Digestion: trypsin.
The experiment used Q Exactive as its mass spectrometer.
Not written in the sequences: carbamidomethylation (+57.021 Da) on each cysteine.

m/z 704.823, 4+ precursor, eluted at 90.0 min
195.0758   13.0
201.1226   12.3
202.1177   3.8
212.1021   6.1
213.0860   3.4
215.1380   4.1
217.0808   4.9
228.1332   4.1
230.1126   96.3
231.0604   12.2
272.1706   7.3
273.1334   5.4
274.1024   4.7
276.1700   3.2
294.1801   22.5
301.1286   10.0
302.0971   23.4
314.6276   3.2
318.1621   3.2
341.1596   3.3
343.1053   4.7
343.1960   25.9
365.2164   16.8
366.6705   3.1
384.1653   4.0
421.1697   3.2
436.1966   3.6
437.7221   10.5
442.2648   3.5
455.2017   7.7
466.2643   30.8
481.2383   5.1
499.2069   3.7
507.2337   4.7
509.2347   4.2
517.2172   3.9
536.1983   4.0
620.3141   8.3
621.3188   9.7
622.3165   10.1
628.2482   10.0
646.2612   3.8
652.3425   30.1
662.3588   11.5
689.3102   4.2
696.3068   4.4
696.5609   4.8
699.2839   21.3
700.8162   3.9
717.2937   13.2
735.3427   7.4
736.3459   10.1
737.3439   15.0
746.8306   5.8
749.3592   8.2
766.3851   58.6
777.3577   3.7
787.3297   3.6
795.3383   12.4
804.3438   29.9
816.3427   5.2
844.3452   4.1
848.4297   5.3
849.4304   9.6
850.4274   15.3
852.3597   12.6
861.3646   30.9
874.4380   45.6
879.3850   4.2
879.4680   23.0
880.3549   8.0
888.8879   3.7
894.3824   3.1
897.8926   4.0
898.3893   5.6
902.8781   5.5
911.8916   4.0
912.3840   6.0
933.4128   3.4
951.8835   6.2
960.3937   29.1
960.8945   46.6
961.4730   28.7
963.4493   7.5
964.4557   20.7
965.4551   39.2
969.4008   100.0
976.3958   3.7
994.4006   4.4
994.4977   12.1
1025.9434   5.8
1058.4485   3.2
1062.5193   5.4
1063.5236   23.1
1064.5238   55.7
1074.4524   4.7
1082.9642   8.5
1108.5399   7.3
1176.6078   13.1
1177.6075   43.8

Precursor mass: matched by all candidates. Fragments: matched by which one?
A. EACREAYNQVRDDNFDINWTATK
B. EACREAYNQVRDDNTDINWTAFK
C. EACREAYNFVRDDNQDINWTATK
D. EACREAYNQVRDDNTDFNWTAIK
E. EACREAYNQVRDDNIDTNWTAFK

EACREAYNQVRDDNTDINWTAFK (B). Counting the matched b and y ions gives 9 for A, 20 for B, 5 for C, 13 for D and 16 for E.

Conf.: 0.99
Interpreted peaks: [(217.0808, "internal TD"), (228.1332, "internal QV"), (273.1334, "internal NW-28"), (276.1700, "y2-18"), (294.1801, "y2"), (301.1286, "internal NW"), (314.6276, "b5-18^2+"), (318.1621, "y5-17^2+"), (343.1053, "b3-18"), (365.2164, "y3"), (466.2643, "y4"), (499.2069, "b4-18"), (517.2172, "b4"), (628.2482, "b5-18"), (646.2612, "b5"), (652.3425, "y5"), (689.3102, "b11^2+"), (699.2839, "b6-18"), (717.2937, "b6"), (746.8306, "b12^2+"), (749.3592, "y6-17"), (766.3851, "y6"), (795.3383, "b13-18^2+"), (804.3438, "b13^2+"), (852.3597, "b14-18^2+"), (861.3646, "b14^2+"), (879.4680, "y7"), (880.3549, "b7"), (902.8781, "b15-18^2+"), (911.8916, "b15^2+"), (960.3937, "b16-18^2+"), (960.8945, "b16-17^2+"), (969.4008, "b16^2+"), (976.3958, "b8-18"), (994.4006, "b8"), (994.4977, "y8"), (1025.9434, "b17^2+"), (1074.4524, "b18-17^2+"), (1082.9642, "b18^2+")]
Apparently also in the isolation window: DDAFSPDGGYIPR (2+, m/z 705.32): b2 231.0604, y2 272.1706, b3 302.0971, b5 536.1983, y6 662.3588, y8 874.4380, y9 961.4730, y10 1108.5399